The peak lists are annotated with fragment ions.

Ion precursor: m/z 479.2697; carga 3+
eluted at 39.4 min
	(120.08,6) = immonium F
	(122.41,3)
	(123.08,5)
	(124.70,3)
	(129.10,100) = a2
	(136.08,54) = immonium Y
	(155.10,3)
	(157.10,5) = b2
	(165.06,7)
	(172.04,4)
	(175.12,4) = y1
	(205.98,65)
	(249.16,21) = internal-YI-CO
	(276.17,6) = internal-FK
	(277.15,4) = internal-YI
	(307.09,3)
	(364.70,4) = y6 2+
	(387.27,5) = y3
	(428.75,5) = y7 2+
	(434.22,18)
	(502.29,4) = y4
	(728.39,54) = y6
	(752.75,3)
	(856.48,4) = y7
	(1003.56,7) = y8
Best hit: GVYIFKPEDLVR (0.99)
Modifications: none; Share of listed intensity explained: 71%; Cleavages seen: 7 of 11; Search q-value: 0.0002; Measured neutral mass: 1434.787 Da

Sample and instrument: This sample is of Pyrococcus furiosus origin. Experimental condition: strain: HisOnly; material: His-tag affinity eluate from cell lysate; genotype: plasmid expressing 6xHis-tag only; treatment: pulldown bait: His-tag only (control); time: 12 hours growth; medium: half-strength SME with yeast extract, peptone, pyruvate; setting: 95 °C, anaerobic. Digestion was done with trypsin. MS instrument: Q Exactive HF.